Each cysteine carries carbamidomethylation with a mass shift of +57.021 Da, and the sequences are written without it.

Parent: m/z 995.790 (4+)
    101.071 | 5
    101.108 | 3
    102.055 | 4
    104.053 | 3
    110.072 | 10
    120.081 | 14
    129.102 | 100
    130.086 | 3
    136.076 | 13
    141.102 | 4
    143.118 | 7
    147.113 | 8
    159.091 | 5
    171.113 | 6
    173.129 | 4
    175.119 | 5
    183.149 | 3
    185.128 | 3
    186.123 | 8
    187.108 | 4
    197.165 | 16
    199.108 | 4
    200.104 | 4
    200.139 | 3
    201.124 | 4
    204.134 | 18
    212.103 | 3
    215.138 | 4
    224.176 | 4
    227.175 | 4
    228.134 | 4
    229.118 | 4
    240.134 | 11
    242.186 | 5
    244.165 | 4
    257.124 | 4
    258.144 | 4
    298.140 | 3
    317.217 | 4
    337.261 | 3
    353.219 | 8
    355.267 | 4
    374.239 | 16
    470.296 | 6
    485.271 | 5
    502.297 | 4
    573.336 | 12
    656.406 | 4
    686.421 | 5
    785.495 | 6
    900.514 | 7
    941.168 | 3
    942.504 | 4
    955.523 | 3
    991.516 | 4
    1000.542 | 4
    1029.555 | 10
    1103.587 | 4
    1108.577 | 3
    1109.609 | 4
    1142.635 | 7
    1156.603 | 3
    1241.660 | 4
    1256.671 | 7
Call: KILDSVGIEADDDRLNKVISELNGKNIEDVIAQGIGK with an M+1 precursor
Confidence: leaning
Competing matches: KILDSVGIEADDDRLN[+0.9840]KVISELNGKNIEDVIAQGIGK (doubtful); KILDSVGIEADDDRLNKVISELN[+0.9840]GKNIEDVIAQGIGK (doubtful)
Protein: Large ribosomal subunit protein P2 (RPLP2, P05387)
Location: 25-61
Taxon: Homo sapiens
Precursor neutral mass: 3979.131 Da (M+1 peak)
Fragment annotation for the leading candidate:
129.102	y1-H2O
204.134	y2
374.239	y4
573.336	y6
1029.555	y10
186.123	y2-H2O
147.113	y1
1142.635	y11
1256.671	y12
900.514	y9
470.296	b4
785.495	y8
101.071	Imm-Q
242.186	b2
686.421	y7
485.271	y5-NH3
317.217	y3
355.267	b3
656.406	b6
502.297	y5
187.108	y2-NH3
102.055	Imm-E
257.124	internal AQG
224.176	b2-H2O
991.516	b18^2
228.134	internal GIG
337.261	b3-H2O
130.086	y1-NH3
1108.577	y31^3
101.108	a1

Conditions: Derived from Homo sapiens. Recorded for this sample: material: peripheral blood mononuclear cells; treatment: inflammatory stimulation; extract: nuclear proteins; method: Q Exactive LC-MS/MS. Protein cleavage by trypsin. The technique used to fragment the peptides was HCD.